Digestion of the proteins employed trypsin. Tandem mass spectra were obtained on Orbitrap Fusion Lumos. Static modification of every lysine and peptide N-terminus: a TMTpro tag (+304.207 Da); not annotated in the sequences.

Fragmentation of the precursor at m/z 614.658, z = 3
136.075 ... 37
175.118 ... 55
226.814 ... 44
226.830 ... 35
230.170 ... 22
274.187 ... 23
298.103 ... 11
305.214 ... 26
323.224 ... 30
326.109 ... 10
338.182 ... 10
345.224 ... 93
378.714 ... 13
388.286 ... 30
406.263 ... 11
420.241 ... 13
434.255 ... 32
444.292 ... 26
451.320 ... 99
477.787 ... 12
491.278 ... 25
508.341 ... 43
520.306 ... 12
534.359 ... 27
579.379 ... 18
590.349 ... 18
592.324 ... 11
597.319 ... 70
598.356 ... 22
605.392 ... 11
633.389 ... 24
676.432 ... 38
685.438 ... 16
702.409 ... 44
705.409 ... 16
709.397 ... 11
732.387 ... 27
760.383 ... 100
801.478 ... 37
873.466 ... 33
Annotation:
| m/z | ion |
|---|---|
| 451.32 | y1 +K |
| 598.36 | y2 +M[Oxidation] |
| 434.26 | b1 +E |
| 597.32 | b2 +Y |
| 760.38 | b3 +Y |
| 873.47 | b4 +L |
| 534.36 | y2-CH4SO |
| 406.26 | a1 |
| 732.39 | a3 |
| 136.08 | Y immonium |
| 305.21 | whole tag |
ID: EYYLNEQM[Oxidation]K 99%
Modifications: oxidation on M8 | Share of listed intensity explained: 39% | Cleavages seen: 6 of 8 | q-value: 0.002 | Neutral mass: 1840.952 Da | Order taken from the database: N5-Q7